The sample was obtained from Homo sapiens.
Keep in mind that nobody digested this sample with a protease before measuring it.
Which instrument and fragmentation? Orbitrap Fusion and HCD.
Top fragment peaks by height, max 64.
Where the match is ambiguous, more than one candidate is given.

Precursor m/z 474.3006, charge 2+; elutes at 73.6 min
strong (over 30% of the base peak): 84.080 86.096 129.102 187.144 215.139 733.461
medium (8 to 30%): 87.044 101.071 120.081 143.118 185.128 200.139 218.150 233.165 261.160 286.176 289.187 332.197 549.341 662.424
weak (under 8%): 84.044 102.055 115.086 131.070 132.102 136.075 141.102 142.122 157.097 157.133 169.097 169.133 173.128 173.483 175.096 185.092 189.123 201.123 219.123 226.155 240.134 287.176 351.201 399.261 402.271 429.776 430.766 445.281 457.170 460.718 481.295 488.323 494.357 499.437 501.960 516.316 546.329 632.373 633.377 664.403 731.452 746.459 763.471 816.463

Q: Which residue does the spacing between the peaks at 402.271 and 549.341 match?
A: Gap 147.070: phenylalanine (F), residue mass 147.068.

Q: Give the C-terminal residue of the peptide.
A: Alanine [A].

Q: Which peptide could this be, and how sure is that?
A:
- TLALFIAKA | 0.99

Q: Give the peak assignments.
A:
187.144 a2
733.461 y7
84.080 Imm-K-17
86.096 Imm-L/I
215.139 b2
120.081 Imm-F
332.197 internal ALF
286.176 b3
549.341 y5
200.139 y2-18
662.424 y6
218.150 y2
233.165 internal LF-28
185.128 internal LA
261.160 internal LF
289.187 y3
157.133 internal LA-28
429.776 b8^2
402.271 y4
201.123 y2-17
445.281 internal LALF
399.261 b4
546.329 b5